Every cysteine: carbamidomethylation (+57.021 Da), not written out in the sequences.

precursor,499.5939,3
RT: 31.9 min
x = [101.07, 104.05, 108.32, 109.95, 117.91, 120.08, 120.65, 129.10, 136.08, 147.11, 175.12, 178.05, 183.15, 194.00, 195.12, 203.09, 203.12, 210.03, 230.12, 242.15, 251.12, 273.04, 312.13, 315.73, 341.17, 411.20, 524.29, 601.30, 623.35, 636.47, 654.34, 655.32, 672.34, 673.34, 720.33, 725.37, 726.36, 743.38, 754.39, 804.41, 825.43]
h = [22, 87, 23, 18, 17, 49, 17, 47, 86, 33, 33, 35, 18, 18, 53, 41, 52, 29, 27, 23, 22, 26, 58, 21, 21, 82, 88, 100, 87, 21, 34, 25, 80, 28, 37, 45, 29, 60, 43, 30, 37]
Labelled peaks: 230.12 -> y2, 601.30 -> y5, 672.34 -> y6, 743.38 -> y7, 312.13 -> b3, 411.20 -> b4, 524.29 -> b5, 623.35 -> b6, 754.39 -> b7, 825.43 -> b8, 654.34 -> y6-H2O, 655.32 -> y6-NH3, 725.37 -> y7-H2O, 726.36 -> y7-NH3, 203.09 -> internal-MA, 104.05 -> imm M
Best match: SSHVIVMAATNRPN - 99%
Mods: none
Precursor mass error: +2.2 ppm
Cleavages seen: 8 of 13
Observed mass: 1495.760 Da
Cleavage: one end was not made by the enzyme
Residues whose order the peaks leave open: S1-H3, T10-R12, P13-N14

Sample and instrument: The proteins had been digested by trypsin. MS2 spectra: HCD, acquired on Q Exactive.